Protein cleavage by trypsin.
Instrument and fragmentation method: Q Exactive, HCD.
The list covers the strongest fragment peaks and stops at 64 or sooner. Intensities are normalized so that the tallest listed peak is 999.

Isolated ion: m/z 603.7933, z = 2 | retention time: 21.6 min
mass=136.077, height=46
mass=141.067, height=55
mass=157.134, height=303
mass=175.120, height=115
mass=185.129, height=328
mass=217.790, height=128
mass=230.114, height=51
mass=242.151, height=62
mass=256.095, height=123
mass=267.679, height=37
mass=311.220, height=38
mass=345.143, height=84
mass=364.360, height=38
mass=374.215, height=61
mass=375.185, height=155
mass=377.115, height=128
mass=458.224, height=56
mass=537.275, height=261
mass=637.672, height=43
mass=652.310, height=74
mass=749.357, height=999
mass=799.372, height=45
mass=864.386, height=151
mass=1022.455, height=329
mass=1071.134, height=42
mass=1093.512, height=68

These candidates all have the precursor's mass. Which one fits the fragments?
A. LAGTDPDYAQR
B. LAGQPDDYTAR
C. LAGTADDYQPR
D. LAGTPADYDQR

LAGTDPDYAQR, option A. Tally of matched b and y ions: 12 for A, 5 for B, 6 for C and 6 for D.

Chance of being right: 99%
Labelled peaks:
  175.120 y1
  374.215 y3
  537.275 y4
  652.310 y5
  749.357 y6
  375.185 y6^2
  864.386 y7
  1022.455 y9
  1093.512 y10
  185.129 b2
  242.151 b3
  458.224 b5
  157.134 a2
  230.114 int AGT
  345.143 int AGTD
  136.077 Y immonium